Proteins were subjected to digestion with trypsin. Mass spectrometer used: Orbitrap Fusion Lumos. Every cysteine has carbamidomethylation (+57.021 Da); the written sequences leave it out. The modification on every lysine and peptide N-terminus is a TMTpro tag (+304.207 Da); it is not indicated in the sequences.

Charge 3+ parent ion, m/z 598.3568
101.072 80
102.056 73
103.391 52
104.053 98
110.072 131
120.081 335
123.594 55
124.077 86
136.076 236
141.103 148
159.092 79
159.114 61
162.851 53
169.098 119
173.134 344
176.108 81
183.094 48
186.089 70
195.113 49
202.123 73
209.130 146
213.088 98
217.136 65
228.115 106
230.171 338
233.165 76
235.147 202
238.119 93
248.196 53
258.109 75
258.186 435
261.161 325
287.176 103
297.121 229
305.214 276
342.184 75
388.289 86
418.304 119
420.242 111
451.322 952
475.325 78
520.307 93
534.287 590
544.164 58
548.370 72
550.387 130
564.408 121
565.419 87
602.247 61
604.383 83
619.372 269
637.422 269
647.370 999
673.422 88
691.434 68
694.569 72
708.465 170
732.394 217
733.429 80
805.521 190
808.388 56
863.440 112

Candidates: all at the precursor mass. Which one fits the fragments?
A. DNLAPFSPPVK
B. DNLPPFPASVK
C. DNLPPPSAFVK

It's B: DNLPPFPASVK. b and y ions matched: 5 for A, 8 for B and 5 for C.

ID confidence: secure, 99%
Explained peaks: immonium F (120.081) | int(PA-CO) (141.103) | int(PA) (169.098) | int(PP) (195.113) | whole tag (305.214) | int(PPF) (342.184) | b1 (420.242) | y1 (451.322) | b2 (534.287) | y2 (550.387) | a3 (619.372) | y3 (637.422) | b3 (647.370) | y4-NH3 (691.434) | y4 (708.465) | y5 (805.521)